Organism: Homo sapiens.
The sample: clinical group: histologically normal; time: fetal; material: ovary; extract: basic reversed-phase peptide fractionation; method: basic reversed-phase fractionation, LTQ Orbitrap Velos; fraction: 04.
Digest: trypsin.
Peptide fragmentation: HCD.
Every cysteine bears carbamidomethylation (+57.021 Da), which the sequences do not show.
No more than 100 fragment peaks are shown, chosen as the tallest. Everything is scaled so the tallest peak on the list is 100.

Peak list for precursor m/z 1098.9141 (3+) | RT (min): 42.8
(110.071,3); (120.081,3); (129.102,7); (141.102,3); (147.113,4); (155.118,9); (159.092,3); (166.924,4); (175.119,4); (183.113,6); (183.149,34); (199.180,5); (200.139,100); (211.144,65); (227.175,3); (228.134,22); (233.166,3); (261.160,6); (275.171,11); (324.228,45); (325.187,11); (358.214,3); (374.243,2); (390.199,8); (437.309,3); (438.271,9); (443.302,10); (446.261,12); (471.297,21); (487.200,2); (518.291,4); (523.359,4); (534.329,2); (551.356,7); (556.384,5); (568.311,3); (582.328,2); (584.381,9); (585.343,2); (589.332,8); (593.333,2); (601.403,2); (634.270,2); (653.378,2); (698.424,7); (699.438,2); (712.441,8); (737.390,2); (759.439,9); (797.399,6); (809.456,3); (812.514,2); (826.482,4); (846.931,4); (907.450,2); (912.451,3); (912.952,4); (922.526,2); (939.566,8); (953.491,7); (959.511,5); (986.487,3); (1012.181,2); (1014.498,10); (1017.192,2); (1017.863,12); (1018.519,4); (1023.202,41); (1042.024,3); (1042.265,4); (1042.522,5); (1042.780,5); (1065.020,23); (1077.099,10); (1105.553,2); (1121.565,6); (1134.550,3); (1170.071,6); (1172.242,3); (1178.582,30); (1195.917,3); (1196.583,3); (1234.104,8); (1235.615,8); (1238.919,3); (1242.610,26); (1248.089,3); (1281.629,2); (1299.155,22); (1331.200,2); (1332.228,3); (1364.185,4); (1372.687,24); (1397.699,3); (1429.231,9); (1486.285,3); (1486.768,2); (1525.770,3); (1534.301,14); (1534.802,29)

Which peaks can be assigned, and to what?
y1 +K = 147.11 | y3 +GA = 275.17 | y4 +D = 390.20 | y5 +K = 518.29 | y6 +A = 589.33 | y8 +GI = 759.44 | y10 +AE = 959.51 | y15^2+ = 797.40 | y16^2+ +V = 846.93 | y17^2+ +M = 912.45 | y19^2+ +GF = 1014.50 | y20^2+ +T = 1065.02 | y21^2+ +I = 1121.57 | y22^2+ +N = 1178.58 | y23^2+ +Q = 1242.61 | y24^2+ +L = 1299.16 | y25^2+ +F = 1372.69 | y26^2+ +L = 1429.23 | y28^2+ +PL = 1534.30 | y28^3+ = 1023.20 | b2 +NI = 228.13 | b3 +P = 325.19 | b4 +L = 438.27 | b5 +L = 551.36 | b6 +F = 698.42 | b8 +LQ = 939.57 | y1-H2O = 129.10 | y22-NH3^2+ = 1170.07 | y23-NH3^2+ = 1234.10 | y25-NH3^2+ = 1364.19 | b5-NH3 = 534.33 | a2 = 200.14 | a5 = 523.36 | int. IP-CO = 183.15 | int. LL-CO = 199.18 | int. IP = 211.14 | int. LL = 227.18 | int. LF-CO = 233.17 | int. LF = 261.16 | int. IPL = 324.23 | int. LLF = 374.24 | int. IPLL = 437.31 | int. PLLF = 471.30 | int. PLLFL = 584.38 | int. PLLFLQ = 712.44 | imm. F = 120.08 | y17^2+ 13C = 912.95 | y28^2+ 13C = 1534.80

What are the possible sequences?
NIPLLFLQNITGFMVGREYEAEGIAKDGAK
P(correct): 99%